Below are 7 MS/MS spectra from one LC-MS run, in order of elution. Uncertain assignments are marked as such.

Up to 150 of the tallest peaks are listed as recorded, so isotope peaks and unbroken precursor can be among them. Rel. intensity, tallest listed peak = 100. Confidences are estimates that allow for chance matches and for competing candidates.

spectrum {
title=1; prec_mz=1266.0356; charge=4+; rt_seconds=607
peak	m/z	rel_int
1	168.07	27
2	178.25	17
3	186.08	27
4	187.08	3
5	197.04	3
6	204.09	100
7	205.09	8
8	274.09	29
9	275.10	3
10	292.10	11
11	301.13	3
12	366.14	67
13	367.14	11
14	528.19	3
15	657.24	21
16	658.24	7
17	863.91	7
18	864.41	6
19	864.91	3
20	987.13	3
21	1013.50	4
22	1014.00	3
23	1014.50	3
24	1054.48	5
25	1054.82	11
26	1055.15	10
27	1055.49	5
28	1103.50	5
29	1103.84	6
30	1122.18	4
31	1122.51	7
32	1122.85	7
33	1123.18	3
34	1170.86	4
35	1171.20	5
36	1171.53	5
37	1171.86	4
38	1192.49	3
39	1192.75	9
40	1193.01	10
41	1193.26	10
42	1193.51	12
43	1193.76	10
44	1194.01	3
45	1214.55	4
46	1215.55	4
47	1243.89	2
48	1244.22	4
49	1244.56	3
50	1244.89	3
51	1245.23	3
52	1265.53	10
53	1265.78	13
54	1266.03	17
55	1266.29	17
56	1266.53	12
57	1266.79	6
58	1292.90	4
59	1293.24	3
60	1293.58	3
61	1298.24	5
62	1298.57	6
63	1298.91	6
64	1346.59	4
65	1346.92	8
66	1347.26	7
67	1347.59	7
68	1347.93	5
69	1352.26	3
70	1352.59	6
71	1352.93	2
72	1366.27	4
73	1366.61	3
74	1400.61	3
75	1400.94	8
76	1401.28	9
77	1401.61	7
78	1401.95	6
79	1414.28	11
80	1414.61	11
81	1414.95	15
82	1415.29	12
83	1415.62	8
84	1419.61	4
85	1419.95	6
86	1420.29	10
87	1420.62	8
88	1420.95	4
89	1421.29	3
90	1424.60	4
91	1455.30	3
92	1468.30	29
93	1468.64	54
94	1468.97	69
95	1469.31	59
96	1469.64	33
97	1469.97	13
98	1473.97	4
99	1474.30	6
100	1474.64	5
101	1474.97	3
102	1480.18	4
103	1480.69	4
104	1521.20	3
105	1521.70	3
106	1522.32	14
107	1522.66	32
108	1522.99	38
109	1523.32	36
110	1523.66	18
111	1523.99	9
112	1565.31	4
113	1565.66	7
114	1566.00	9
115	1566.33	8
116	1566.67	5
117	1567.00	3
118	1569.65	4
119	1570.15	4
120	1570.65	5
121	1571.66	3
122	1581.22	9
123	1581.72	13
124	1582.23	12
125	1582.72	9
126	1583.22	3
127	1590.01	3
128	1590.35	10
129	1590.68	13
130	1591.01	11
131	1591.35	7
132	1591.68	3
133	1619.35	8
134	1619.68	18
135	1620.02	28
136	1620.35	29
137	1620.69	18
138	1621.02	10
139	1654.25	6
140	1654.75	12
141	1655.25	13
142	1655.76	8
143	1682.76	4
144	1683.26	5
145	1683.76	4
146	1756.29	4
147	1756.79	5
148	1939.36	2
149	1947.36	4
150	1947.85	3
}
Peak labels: 1214.55 -> y10; 863.91 -> y14 2+; 1013.50 -> y17 2+ +VTV; 301.13 -> b2 +HY; 168.07 -> oxonium HexNAc-2H2O; 186.08 -> oxonium HexNAc-H2O; 204.09 -> oxonium HexNAc; 274.09 -> oxonium NeuAc-H2O; 292.10 -> oxonium NeuAc; 366.14 -> oxonium HexHexNAc; 528.19 -> oxonium Hex2HexNAc; 657.24 -> oxonium HexHexNAcNeuAc; 1054.48 -> Y1 3+; 1122.18 -> Y2 3+; 1170.86 -> Y2+Fuc 3+; 1581.22 -> Y1 2+; 1654.25 -> Y1+Fuc 2+; 1682.76 -> Y2 2+; 1265.53 -> p 4+; 187.08 -> oxonium HexNAc-H2O iso1; 205.09 -> oxonium HexNAc iso1; 275.10 -> oxonium NeuAc-H2O iso1; 367.14 -> oxonium HexHexNAc iso1; 658.24 -> oxonium HexHexNAcNeuAc iso1; 864.41 -> y14 2+ iso1; 864.91 -> y14 2+ iso2; 1014.00 -> y17 2+ iso1; 1014.50 -> y17 2+ iso2; 1054.82 -> Y1 3+ iso1; 1055.15 -> Y1 3+ iso2; 1055.49 -> Y1 3+ iso3; 1122.51 -> Y2 3+ iso1; 1122.85 -> Y2 3+ iso2; 1123.18 -> Y2 3+ iso3; 1171.20 -> Y2+Fuc 3+ iso1; 1171.53 -> Y2+Fuc 3+ iso2; 1171.86 -> Y2+Fuc 3+ iso3; 1265.78 -> p 4+ iso1; 1266.03 -> p 4+ iso2; 1266.29 -> p 4+ iso3; 1581.72 -> Y1 2+ iso1; 1582.23 -> Y1 2+ iso2; 1582.72 -> Y1 2+ iso3; 1654.75 -> Y1+Fuc 2+ iso1; 1655.25 -> Y1+Fuc 2+ iso2; 1655.76 -> Y1+Fuc 2+ iso3; 1683.26 -> Y2 2+ iso1; 1683.76 -> Y2 2+ iso2
Best candidate: HYTN[+2100.7615]SSQDVTVPC[+57.0215]RVPPPPPC[+57.0215]C[+57.0215]HPR selected as M+2 - good

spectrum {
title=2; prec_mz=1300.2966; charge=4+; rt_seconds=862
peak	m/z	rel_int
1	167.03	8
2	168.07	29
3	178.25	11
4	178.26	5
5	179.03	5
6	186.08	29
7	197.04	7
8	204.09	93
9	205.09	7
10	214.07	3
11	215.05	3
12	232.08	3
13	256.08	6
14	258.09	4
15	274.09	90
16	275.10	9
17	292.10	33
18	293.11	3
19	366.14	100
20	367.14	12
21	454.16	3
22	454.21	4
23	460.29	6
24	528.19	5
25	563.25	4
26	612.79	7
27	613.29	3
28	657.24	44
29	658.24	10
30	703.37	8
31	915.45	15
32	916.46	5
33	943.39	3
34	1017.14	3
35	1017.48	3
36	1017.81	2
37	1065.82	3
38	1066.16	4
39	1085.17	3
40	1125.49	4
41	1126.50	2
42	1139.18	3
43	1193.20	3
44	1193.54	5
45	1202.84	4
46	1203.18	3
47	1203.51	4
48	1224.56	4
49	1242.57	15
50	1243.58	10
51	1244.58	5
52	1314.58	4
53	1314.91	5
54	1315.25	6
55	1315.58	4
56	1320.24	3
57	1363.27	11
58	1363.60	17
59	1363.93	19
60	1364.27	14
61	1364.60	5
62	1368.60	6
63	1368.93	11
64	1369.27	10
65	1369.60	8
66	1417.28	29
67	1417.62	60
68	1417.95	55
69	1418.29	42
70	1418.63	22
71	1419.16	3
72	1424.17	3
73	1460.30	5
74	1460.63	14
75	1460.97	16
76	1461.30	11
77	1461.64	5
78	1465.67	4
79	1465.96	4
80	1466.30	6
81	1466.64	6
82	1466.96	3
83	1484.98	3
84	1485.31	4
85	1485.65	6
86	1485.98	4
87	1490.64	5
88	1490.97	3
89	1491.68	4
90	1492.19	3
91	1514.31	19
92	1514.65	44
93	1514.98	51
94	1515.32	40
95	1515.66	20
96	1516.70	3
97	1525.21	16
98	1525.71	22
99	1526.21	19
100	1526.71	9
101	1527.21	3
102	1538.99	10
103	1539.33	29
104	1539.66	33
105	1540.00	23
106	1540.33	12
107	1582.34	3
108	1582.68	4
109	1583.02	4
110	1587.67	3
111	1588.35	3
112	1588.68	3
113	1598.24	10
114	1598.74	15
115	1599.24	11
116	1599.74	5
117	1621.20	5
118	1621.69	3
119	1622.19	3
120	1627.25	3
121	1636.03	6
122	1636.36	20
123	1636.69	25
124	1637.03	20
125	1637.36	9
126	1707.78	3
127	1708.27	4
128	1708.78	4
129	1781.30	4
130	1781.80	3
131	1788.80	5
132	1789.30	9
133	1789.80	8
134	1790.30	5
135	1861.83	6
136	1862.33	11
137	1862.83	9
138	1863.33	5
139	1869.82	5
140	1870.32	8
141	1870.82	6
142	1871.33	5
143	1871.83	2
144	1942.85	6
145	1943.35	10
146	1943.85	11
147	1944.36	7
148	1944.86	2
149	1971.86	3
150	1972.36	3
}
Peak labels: no assignments
Best candidate: unidentified

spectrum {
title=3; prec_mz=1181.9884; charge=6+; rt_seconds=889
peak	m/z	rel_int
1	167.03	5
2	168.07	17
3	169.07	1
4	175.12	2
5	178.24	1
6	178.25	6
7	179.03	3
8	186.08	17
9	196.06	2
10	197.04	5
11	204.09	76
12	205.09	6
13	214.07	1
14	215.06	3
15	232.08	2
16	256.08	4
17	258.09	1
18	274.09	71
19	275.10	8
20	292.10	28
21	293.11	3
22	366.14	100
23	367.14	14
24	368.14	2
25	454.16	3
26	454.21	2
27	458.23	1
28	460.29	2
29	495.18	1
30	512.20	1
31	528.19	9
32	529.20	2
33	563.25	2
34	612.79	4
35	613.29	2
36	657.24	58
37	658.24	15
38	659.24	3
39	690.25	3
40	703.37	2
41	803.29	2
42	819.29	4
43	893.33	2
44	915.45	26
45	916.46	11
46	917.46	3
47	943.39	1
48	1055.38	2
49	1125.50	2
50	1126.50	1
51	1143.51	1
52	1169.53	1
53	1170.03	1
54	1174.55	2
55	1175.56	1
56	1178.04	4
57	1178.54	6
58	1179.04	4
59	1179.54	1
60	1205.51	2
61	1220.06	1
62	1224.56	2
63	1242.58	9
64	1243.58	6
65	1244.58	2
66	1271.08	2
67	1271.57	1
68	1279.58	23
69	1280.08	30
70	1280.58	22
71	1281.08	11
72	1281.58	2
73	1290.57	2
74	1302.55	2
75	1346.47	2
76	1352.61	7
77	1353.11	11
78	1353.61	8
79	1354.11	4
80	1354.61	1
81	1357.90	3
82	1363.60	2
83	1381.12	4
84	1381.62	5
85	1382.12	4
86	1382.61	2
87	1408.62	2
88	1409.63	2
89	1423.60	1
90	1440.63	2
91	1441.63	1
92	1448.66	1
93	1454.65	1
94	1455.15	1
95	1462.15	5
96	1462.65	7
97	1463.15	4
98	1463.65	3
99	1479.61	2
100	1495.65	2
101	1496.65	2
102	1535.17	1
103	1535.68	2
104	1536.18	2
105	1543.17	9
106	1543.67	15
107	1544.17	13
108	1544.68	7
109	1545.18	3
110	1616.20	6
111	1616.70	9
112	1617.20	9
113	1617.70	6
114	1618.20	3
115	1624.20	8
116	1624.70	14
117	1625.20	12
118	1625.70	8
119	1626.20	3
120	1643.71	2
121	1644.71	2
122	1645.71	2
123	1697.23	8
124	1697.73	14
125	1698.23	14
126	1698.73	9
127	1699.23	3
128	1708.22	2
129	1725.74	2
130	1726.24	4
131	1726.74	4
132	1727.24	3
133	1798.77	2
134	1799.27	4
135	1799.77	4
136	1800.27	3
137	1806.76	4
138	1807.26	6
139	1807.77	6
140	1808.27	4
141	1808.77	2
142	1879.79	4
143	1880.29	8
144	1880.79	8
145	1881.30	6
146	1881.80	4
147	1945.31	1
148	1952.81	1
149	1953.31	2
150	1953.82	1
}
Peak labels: no assignments
Best candidate: none found

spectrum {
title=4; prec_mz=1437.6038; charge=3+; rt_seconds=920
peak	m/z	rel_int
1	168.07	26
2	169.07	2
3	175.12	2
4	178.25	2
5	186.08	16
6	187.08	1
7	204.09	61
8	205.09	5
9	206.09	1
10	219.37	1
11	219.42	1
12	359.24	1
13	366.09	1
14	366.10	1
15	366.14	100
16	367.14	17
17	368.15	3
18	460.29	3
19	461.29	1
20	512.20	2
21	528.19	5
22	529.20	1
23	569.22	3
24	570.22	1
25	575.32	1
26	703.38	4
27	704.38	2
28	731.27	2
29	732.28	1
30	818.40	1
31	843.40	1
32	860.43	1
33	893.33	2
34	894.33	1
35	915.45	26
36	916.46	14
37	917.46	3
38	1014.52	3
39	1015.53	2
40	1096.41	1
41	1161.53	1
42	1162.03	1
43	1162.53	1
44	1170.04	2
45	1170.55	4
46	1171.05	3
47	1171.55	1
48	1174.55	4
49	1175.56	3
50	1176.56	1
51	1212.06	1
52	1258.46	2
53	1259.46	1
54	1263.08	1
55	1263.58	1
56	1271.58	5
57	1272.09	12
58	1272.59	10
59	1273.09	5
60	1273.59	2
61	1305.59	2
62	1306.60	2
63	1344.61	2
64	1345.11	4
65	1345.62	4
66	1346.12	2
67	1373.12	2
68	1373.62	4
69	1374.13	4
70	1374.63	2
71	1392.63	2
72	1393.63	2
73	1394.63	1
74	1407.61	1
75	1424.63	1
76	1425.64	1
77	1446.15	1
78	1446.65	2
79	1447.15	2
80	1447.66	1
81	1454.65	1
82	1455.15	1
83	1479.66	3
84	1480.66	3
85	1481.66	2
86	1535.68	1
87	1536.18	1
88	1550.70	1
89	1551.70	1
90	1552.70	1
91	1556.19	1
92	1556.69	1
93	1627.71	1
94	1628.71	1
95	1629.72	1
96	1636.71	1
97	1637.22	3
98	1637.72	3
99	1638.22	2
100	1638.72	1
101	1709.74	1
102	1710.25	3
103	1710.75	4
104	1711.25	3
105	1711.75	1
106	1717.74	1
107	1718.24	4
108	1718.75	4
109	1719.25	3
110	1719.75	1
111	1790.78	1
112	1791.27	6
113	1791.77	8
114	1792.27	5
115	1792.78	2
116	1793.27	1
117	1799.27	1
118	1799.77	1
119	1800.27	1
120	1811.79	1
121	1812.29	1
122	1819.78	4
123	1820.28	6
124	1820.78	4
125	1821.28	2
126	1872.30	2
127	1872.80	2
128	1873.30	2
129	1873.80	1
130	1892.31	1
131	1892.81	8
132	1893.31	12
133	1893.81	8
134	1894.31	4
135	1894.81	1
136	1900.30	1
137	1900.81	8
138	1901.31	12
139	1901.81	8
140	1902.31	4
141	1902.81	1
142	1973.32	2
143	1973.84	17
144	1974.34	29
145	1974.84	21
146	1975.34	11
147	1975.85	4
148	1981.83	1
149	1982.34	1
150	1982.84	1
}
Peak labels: 175.12 -> y1 +R; 460.29 -> y4 +TAI; 575.32 -> y5 +D; 703.38 -> y6 +Q; 915.45 -> y8 +PD; 1014.52 -> y9 +V; 1174.55 -> y10 +C[+57.0215]; 1305.59 -> y11 +M; 1392.63 -> y12 +S; 1479.66 -> y13 +S; 1550.70 -> y14 +A; 860.43 -> b8; 1424.63 -> b13; 843.40 -> b8-NH3; 168.07 -> oxonium HexNAc-2H2O; 186.08 -> oxonium HexNAc-H2O; 204.09 -> oxonium HexNAc; 366.14 -> oxonium HexHexNAc; 512.20 -> oxonium HexHexNAcFuc; 528.19 -> oxonium Hex2HexNAc; 1170.04 -> Y0 2+; 1271.58 -> Y1 2+; 1344.61 -> Y1+Fuc 2+; 1373.12 -> Y2 2+; 169.07 -> oxonium HexNAc-2H2O iso1; 187.08 -> oxonium HexNAc-H2O iso1; 205.09 -> oxonium HexNAc iso1; 206.09 -> oxonium HexNAc iso2; 367.14 -> oxonium HexHexNAc iso1; 368.15 -> oxonium HexHexNAc iso2; 461.29 -> y4 iso1; 529.20 -> oxonium Hex2HexNAc iso1; 704.38 -> y6 iso1; 916.46 -> y8 iso1; 917.46 -> y8 iso2; 1015.53 -> y9 iso1; 1170.55 -> Y0 2+ iso1; 1171.05 -> Y0 2+ iso2; 1171.55 -> Y0 2+ iso3; 1175.56 -> y10 iso1; 1176.56 -> y10 iso2; 1272.09 -> Y1 2+ iso1; 1272.59 -> Y1 2+ iso2; 1273.09 -> Y1 2+ iso3; 1306.60 -> y11 iso1; 1345.11 -> Y1+Fuc 2+ iso1; 1345.62 -> Y1+Fuc 2+ iso2; 1346.12 -> Y1+Fuc 2+ iso3; 1373.62 -> Y2 2+ iso1; 1374.13 -> Y2 2+ iso2; 1374.63 -> Y2 2+ iso3; 1393.63 -> y12 iso1; 1394.63 -> y12 iso2; 1425.64 -> b13 iso1; 1480.66 -> y13 iso1; 1481.66 -> y13 iso2; 1551.70 -> y14 iso1; 1552.70 -> y14 iso2
Best candidate: GLTFQQN[+1971.7189]ASSMC[+57.0215]VPDQDTAIR - good

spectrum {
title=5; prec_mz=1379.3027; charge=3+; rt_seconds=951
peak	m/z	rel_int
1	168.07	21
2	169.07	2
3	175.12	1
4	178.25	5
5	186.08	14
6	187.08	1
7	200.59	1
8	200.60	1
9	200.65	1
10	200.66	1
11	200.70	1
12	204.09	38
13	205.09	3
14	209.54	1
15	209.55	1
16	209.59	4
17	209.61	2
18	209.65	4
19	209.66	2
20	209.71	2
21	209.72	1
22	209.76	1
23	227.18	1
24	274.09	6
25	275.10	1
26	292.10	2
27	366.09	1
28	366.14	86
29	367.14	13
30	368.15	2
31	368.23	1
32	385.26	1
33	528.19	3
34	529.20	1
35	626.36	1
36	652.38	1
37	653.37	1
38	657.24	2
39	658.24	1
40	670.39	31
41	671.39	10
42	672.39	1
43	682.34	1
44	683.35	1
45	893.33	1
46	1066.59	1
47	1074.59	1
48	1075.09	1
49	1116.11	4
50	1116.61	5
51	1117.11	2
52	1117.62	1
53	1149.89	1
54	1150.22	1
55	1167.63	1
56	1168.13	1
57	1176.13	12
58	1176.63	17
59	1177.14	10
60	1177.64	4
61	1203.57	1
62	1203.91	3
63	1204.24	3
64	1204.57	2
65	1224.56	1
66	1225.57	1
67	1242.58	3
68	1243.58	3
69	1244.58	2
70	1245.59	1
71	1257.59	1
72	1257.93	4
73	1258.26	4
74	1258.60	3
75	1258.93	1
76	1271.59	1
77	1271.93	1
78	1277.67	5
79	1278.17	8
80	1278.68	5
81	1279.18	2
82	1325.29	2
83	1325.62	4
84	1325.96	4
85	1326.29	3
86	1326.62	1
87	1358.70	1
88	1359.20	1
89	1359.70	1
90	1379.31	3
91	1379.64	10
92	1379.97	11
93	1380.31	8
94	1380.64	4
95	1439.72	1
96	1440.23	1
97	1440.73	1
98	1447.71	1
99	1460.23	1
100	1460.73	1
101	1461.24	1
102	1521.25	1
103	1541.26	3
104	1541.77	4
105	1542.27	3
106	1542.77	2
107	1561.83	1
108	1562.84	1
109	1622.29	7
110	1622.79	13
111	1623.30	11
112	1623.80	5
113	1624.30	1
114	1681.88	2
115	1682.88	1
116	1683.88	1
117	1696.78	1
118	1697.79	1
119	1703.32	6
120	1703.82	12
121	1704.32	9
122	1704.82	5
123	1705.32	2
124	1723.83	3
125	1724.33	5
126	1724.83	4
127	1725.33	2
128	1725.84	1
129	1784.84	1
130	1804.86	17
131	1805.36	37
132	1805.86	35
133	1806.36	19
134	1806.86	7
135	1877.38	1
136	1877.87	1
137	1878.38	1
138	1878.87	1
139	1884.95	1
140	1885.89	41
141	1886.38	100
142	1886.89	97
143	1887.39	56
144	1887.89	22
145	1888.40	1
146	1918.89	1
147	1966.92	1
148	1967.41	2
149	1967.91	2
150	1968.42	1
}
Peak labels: no assignments
Best candidate: no peptide assigned

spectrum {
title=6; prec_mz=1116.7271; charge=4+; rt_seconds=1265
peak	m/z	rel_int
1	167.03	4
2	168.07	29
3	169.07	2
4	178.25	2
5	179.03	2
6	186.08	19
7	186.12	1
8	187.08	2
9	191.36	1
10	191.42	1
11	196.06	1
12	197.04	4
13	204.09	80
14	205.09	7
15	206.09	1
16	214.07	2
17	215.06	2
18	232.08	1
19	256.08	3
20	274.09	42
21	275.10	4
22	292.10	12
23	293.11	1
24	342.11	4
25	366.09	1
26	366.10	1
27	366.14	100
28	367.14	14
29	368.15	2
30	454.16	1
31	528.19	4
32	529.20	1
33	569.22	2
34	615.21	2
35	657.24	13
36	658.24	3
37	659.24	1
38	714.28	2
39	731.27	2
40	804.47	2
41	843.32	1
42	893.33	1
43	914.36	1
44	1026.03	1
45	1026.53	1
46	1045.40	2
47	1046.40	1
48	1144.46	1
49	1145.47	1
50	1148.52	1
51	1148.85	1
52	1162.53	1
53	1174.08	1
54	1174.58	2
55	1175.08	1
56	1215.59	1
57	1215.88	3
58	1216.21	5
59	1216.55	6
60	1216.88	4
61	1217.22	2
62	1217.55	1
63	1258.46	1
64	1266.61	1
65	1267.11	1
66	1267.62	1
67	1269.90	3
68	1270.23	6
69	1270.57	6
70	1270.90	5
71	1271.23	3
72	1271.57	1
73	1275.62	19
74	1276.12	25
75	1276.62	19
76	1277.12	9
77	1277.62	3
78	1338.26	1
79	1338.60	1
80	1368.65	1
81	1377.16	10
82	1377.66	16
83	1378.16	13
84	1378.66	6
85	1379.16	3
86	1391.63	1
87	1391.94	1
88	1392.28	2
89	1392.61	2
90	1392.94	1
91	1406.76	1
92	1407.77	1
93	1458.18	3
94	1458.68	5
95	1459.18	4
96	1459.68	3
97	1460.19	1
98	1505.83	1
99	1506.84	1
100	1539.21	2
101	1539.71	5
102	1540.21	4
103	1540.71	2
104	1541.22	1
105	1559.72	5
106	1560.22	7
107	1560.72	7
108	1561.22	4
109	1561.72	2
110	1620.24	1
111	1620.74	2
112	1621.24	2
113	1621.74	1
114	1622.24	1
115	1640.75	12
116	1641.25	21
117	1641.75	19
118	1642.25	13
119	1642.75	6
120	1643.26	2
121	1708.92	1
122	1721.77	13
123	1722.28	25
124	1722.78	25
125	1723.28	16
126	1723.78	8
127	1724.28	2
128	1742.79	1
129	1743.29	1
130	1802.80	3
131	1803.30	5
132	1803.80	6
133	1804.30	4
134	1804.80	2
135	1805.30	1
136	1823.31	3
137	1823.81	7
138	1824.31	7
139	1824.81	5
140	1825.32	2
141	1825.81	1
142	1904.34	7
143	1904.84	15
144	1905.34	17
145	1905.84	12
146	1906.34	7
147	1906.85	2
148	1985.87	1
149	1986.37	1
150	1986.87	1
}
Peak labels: 342.11 -> y2 +C[+57.0215]Y; 615.21 -> y5 +DGT; 714.28 -> y6 +V; 843.32 -> y7 +E; 914.36 -> y8 +A; 1045.40 -> y9 +M; 1144.46 -> y10 +V; 804.47 -> b8; 168.07 -> oxonium HexNAc-2H2O; 186.08 -> oxonium HexNAc-H2O; 204.09 -> oxonium HexNAc; 274.09 -> oxonium NeuAc-H2O; 292.10 -> oxonium NeuAc; 366.14 -> oxonium HexHexNAc; 528.19 -> oxonium Hex2HexNAc; 657.24 -> oxonium HexHexNAcNeuAc; 1275.62 -> Y1 2+; 1377.16 -> Y2 2+; 1458.18 -> Y3 2+; 1539.21 -> Y4 2+; 1620.24 -> Y5 2+; 186.12 -> internal-GK; 169.07 -> oxonium HexNAc-2H2O iso1; 187.08 -> oxonium HexNAc-H2O iso1; 205.09 -> oxonium HexNAc iso1; 206.09 -> oxonium HexNAc iso2; 275.10 -> oxonium NeuAc-H2O iso1; 293.11 -> oxonium NeuAc iso1; 367.14 -> oxonium HexHexNAc iso1; 368.15 -> oxonium HexHexNAc iso2; 529.20 -> oxonium Hex2HexNAc iso1; 658.24 -> oxonium HexHexNAcNeuAc iso1; 659.24 -> oxonium HexHexNAcNeuAc iso2; 1046.40 -> y9 iso1; 1145.47 -> y10 iso1; 1276.12 -> Y1 2+ iso1; 1276.62 -> Y1 2+ iso2; 1277.12 -> Y1 2+ iso3; 1377.66 -> Y2 2+ iso1; 1378.16 -> Y2 2+ iso2; 1378.66 -> Y2 2+ iso3; 1458.68 -> Y3 2+ iso1; 1459.18 -> Y3 2+ iso2; 1459.68 -> Y3 2+ iso3; 1539.71 -> Y4 2+ iso1; 1540.21 -> Y4 2+ iso2; 1540.71 -> Y4 2+ iso3; 1620.74 -> Y5 2+ iso1; 1621.24 -> Y5 2+ iso2; 1621.74 -> Y5 2+ iso3
Best candidate: LAGKPTHVN[+2116.7564]VSVVMAEVDGTC[+57.0215]Y - good

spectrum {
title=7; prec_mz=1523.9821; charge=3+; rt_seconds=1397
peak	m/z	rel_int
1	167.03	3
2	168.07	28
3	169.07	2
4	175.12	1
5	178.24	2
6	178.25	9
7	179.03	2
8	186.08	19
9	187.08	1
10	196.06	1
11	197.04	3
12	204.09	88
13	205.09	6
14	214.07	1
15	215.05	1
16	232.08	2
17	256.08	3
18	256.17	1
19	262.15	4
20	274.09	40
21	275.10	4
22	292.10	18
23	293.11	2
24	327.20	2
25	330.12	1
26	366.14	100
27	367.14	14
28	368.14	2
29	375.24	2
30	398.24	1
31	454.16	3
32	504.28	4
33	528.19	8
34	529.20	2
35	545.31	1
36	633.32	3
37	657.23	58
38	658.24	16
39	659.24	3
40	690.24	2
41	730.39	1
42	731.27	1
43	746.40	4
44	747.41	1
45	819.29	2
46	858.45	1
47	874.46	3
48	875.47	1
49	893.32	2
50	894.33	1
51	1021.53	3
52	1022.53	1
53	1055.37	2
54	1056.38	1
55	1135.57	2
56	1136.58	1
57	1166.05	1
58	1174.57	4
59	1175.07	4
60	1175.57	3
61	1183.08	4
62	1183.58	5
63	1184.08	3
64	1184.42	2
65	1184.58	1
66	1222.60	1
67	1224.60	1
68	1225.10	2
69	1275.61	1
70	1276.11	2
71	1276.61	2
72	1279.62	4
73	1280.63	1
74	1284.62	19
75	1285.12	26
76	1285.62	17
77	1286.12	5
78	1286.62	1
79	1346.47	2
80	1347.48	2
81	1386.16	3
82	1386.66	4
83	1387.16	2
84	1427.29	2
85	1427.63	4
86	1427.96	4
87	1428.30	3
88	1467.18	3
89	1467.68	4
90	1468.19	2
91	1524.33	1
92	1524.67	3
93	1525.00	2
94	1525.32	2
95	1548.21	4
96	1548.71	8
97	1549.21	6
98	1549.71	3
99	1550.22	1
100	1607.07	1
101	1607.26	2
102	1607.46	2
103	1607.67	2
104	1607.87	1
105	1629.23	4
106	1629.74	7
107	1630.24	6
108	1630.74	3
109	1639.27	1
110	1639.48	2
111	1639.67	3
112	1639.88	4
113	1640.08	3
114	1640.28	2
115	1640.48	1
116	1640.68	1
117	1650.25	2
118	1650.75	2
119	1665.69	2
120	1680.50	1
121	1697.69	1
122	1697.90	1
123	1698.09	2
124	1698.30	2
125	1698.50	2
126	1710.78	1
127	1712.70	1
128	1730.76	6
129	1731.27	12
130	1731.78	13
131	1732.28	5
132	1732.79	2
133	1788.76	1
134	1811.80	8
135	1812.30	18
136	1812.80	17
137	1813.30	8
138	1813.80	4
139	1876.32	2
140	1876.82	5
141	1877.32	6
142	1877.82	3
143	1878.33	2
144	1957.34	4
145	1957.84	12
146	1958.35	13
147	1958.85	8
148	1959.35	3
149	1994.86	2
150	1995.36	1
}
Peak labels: 175.12 -> y1 +R; 262.15 -> y2 +S; 375.24 -> y3 +I; 504.28 -> y4 +E; 633.32 -> y5 +E; 746.40 -> y6 +L; 874.46 -> y7 +Q; 1021.53 -> y8 +F; 1135.57 -> y9 +N; 1279.62 -> y11 +GS; 256.17 -> b3 +AAL; 327.20 -> b4 +A; 398.24 -> b5 +A; 545.31 -> b6 +F; 730.39 -> b8 +NA; 858.45 -> b9 +Q; 168.07 -> oxonium HexNAc-2H2O; 186.08 -> oxonium HexNAc-H2O; 204.09 -> oxonium HexNAc; 274.09 -> oxonium NeuAc-H2O; 292.10 -> oxonium NeuAc; 366.14 -> oxonium HexHexNAc; 528.19 -> oxonium Hex2HexNAc; 657.23 -> oxonium HexHexNAcNeuAc; 1183.08 -> Y0 2+; 1284.62 -> Y1 2+; 1386.16 -> Y2 2+; 1467.18 -> Y3 2+; 1548.21 -> Y4 2+; 1629.23 -> Y5 2+; 169.07 -> oxonium HexNAc-2H2O iso1; 187.08 -> oxonium HexNAc-H2O iso1; 205.09 -> oxonium HexNAc iso1; 275.10 -> oxonium NeuAc-H2O iso1; 293.11 -> oxonium NeuAc iso1; 367.14 -> oxonium HexHexNAc iso1; 368.14 -> oxonium HexHexNAc iso2; 529.20 -> oxonium Hex2HexNAc iso1; 658.24 -> oxonium HexHexNAcNeuAc iso1; 659.24 -> oxonium HexHexNAcNeuAc iso2; 747.41 -> y6 iso1; 875.47 -> y7 iso1; 1022.53 -> y8 iso1; 1136.58 -> y9 iso1; 1183.58 -> Y0 2+ iso1; 1184.08 -> Y0 2+ iso2; 1184.58 -> Y0 2+ iso3; 1280.63 -> y11 iso1; 1285.12 -> Y1 2+ iso1; 1285.62 -> Y1 2+ iso2; 1286.12 -> Y1 2+ iso3; 1386.66 -> Y2 2+ iso1; 1387.16 -> Y2 2+ iso2; 1467.68 -> Y3 2+ iso1; 1468.19 -> Y3 2+ iso2; 1548.71 -> Y4 2+ iso1; 1549.21 -> Y4 2+ iso2; 1549.71 -> Y4 2+ iso3; 1629.74 -> Y5 2+ iso1; 1630.24 -> Y5 2+ iso2; 1630.74 -> Y5 2+ iso3
Best candidate: AALAAFNAQNN[+2204.7724]GSNFQLEEISR - good

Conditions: Organism of origin: Homo sapiens. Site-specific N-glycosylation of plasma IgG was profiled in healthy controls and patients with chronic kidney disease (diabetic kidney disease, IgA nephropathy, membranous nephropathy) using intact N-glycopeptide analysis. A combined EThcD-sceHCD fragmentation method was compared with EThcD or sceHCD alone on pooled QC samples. Sample conditions: material: blood plasma IgG; clinical group: healthy control. Cleavage enzyme: trypsin. Fragmentation: HCD; instrument: Orbitrap Fusion Lumos.